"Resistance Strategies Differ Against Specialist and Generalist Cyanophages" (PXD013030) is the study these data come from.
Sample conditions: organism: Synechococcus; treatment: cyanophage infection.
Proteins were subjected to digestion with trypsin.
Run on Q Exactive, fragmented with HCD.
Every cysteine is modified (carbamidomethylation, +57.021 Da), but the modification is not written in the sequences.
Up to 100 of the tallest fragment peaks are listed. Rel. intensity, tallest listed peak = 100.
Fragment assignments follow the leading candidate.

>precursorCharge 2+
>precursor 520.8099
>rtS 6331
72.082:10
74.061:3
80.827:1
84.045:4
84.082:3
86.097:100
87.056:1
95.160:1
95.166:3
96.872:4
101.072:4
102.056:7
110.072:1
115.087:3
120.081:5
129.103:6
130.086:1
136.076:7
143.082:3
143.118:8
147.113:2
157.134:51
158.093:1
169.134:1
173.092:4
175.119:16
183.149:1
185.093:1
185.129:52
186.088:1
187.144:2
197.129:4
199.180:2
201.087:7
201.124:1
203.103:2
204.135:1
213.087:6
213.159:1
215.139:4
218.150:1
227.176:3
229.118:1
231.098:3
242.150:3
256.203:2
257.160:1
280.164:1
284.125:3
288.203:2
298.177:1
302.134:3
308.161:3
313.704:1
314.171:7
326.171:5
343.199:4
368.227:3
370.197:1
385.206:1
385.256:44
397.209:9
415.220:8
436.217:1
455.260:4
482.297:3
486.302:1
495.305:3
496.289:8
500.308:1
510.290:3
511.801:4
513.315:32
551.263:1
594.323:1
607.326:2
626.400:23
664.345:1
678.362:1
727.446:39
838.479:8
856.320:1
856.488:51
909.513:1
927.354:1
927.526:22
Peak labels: 86.097 -> immonium L/I; 185.129 -> b2; 157.134 -> a2; 856.488 -> y7; 385.256 -> y3; 727.446 -> y6; 513.315 -> y4; 626.400 -> y5; 927.526 -> y8; 175.119 -> y1; 397.209 -> b4-18; 415.220 -> b4; 838.479 -> y7-18; 496.289 -> y4-17; 102.056 -> immonium E; 314.171 -> b3; 201.087 -> int(AE); 213.087 -> int(ET-18); 101.072 -> immonium Q; 173.092 -> int(AE-28); 84.045 -> immonium E-18; 215.139 -> int(TI); 197.129 -> int(TI-18); 343.199 -> int(TIQ); 511.801 -> prec-18^2; 455.260 -> y8-18^2; 495.305 -> y4-18; 284.125 -> int(AET-18); 231.098 -> int(ET); 242.150 -> int(IQ); 302.134 -> int(AET); 510.290 -> b5-18; 368.227 -> y3-17; 74.061 -> immonium T; 288.203 -> y2; 203.103 -> int(ET-28); 187.144 -> int(TI-28); 158.093 -> y1-17; 313.704 -> y5^2; 909.513 -> y8-18; 257.160 -> y4^2
Call: LAETIQPLR, confident
Modified residues: none
Chemical formula: C46H81N13O14
Precursor error: +2.5 ppm
Explained intensity: 84%
Bond coverage: 8 of 8
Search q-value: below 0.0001
Neutral mass: 1039.605 Da
Residues whose order the peaks leave open: none